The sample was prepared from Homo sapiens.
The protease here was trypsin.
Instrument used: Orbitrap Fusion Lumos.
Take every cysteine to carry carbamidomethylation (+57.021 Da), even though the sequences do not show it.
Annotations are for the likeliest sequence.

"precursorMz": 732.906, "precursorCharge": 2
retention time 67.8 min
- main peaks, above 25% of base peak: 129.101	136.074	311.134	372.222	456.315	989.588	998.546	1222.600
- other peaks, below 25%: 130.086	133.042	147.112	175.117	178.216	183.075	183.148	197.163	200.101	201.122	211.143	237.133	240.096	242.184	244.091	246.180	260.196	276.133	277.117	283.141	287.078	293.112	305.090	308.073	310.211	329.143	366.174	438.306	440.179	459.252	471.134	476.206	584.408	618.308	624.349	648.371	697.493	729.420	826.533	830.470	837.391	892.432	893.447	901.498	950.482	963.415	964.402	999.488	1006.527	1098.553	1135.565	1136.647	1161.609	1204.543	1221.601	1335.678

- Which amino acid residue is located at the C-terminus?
  K = lysine.

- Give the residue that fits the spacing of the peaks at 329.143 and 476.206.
  The peaks are 147.063 apart, matching phenylalanine (F) with residue mass 147.068.

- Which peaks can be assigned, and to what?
  147.11 y1 +K | 246.18 y2 +V | 456.32 y4 +PL | 584.41 y5 +K | 697.49 y6 +I | 826.53 y7 +E | 989.59 y8 +Y | 329.14 b3 +EAQ | 476.21 b4 +F | 129.10 y1-H2O | 130.09 y1-NH3 | 438.31 y4-H2O | 624.35 y10-NH3++ | 183.08 b2-H2O | 311.13 b3-H2O | 310.21 int(PLV) | 440.18 int(FYE) | 136.07 imm(Y)

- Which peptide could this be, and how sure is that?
  EAQFYEIKPLVK
Estimated confidence: firm

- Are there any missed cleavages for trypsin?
  No missed sites.